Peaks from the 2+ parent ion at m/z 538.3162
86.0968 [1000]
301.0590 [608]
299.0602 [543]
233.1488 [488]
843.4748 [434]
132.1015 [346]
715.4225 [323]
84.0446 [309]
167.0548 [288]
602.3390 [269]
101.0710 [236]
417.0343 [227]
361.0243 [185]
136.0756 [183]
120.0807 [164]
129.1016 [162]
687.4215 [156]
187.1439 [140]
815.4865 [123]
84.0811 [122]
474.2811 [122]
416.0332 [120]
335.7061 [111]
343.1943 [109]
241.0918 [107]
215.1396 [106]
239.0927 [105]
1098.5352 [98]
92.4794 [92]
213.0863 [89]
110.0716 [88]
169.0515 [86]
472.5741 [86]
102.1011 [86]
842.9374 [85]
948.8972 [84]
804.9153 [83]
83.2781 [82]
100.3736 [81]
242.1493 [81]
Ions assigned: imm(L/I) (86.0968), y2 (233.1488), b7 (843.4748), y1 (132.1015), b6 (715.4225), imm(Q-NH3) (84.0446), b5 (602.3390), imm(Q) (101.0710), imm(F) (120.0807), a7 (815.4865), b4 (474.2811), y3-H2O (343.1943), y2-H2O (215.1396), int QL (242.1493)
Ranking:
* GRLFQLQTL (98%)
Calculated monoisotopic mass: 1074.6186 Da
Precursor error: -0.7 ppm
Explained intensity: 50%
Bonds covered: 5 of 8
Protein match: CCR4-NOT transcription complex subunit 6-like (CNOT6L, Q96LI5)
Position in protein: 122-130

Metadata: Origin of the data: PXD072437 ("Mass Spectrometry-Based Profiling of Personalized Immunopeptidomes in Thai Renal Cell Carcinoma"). The sample was sourced from Homo sapiens. Experimental condition: material: kidney tumour tissue; clinical group: renal cell carcinoma; extract: HLA class I immunopeptides (W6/32 immunoprecipitation); fraction: 7. Protease treatment was omitted before the peptides were measured. The spectra were recorded on Q Exactive HF.